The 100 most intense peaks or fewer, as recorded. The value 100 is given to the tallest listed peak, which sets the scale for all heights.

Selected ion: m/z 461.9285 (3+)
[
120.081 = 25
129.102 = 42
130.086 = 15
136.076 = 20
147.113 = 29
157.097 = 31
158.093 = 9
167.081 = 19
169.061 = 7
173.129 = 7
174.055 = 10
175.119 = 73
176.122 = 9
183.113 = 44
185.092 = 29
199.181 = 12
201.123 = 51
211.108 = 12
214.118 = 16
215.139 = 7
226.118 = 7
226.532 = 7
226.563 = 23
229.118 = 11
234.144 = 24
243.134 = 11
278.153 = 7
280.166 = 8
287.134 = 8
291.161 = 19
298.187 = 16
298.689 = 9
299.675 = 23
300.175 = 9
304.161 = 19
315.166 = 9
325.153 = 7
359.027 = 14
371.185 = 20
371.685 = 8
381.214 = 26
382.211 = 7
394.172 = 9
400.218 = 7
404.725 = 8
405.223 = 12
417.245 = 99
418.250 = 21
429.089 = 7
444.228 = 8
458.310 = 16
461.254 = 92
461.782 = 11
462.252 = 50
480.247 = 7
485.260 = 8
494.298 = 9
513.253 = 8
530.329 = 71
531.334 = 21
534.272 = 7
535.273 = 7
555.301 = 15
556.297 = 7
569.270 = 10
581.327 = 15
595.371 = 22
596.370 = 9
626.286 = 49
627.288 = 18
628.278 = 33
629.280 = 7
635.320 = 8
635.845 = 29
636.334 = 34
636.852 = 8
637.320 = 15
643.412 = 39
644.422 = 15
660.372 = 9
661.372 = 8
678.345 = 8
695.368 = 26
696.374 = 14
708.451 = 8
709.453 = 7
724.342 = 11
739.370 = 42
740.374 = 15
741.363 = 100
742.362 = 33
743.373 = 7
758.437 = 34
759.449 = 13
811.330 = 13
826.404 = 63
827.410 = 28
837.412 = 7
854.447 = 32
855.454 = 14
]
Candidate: IGRNNADLILER
Chance of being right: 0.99
Mods: none
Chemical formula: C58H102N20O19
Theoretical neutral mass: 1382.7630 Da
Precursor mass error: +0.5 ppm
Backbone bonds with an ion: 9 of 11
Observed mass: 1382.764 Da
Fragment assignments: 175.119 (y1), 304.161 (y2), 417.245 (y3), 530.329 (y4), 643.412 (y5), 758.437 (y6), 405.223 (y10+++), 635.845 (y11++), 555.301 (b5), 278.153 (b5++), 741.363 (b7), 371.185 (b7++), 854.447 (b8), 158.093 (y1-NH3), 287.134 (y2-NH3), 400.218 (y3-NH3), 724.342 (b7-NH3), 837.412 (b8-NH3), 176.122 (y1 isotope), 371.685 (b7++ isotope), 418.250 (y3 isotope), 531.334 (y4 isotope), 742.362 (b7 isotope), 855.454 (b8 isotope)
Likely co-fragmented peptide: GGVLHGLLR (2+, m/z 461.29): 214.118 (b3), 458.310 (y4), 595.371 (y5), 708.451 (y6)

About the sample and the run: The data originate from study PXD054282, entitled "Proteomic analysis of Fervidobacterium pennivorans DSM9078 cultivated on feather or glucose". Material from Fervidobacterium pennivorans DSM 9078 was analysed. Sample details: strain: DSM 9078; genome: CP003260. enzyme=trypsin. Instrument for these spectra: Orbitrap Exploris 480.